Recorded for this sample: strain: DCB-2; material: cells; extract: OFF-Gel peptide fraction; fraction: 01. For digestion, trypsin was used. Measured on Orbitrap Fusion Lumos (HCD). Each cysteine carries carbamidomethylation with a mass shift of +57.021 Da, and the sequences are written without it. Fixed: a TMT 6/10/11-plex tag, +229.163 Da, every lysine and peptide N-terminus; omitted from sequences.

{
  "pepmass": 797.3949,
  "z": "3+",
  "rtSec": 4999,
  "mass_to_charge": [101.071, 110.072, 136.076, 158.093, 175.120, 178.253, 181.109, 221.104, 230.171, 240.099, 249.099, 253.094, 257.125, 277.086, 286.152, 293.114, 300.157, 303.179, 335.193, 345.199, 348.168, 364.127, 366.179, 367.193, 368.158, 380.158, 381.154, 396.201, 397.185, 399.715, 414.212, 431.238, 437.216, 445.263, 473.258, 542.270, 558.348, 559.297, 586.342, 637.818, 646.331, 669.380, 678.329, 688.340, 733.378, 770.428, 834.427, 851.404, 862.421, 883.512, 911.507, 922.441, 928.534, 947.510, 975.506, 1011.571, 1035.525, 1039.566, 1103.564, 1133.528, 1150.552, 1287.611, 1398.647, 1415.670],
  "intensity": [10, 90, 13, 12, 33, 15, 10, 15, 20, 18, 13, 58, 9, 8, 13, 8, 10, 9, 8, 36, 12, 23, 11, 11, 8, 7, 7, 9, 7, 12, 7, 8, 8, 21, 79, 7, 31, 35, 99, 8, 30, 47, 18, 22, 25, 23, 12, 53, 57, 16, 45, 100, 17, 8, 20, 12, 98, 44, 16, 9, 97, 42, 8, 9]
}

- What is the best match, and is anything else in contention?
  DQLM[Oxidation]ELQHDIAYEQQQR (firm, 99%)

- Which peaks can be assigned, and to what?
  y1 = 175.12, y2 = 303.18, y3 = 431.24, y4 = 559.30, y5 = 688.34, y6 = 851.40, y7 = 922.44, y8 = 1035.53, y9 = 1150.55, y10 = 1287.61, y11 = 1415.67, b1 = 345.20, b2 = 473.26, b3 = 586.34, b4 = 733.38, b5 = 862.42, b6 = 975.51, b7 = 1103.56, b9++ = 678.33, y1-NH3 = 158.09, y2-NH3 = 286.15, y3-NH3 = 414.21, y4-NH3 = 542.27, y9-NH3 = 1133.53, y11-NH3 = 1398.65, b4-CH4SO = 669.38, b6-CH4SO = 911.51, b7-CH4SO = 1039.57, a2 = 445.26, a3 = 558.35, a5 = 834.43, a6 = 947.51, int. HD = 253.09, int. QQ = 257.13, int. M[Oxidation]E = 277.09, int. YE = 293.11, int. DIA = 300.16, int. HDI = 366.18, int. QHD = 381.15, int. HDIA = 437.22, immonium Q = 101.07, immonium H = 110.07, immonium Y = 136.08, whole tag = 230.17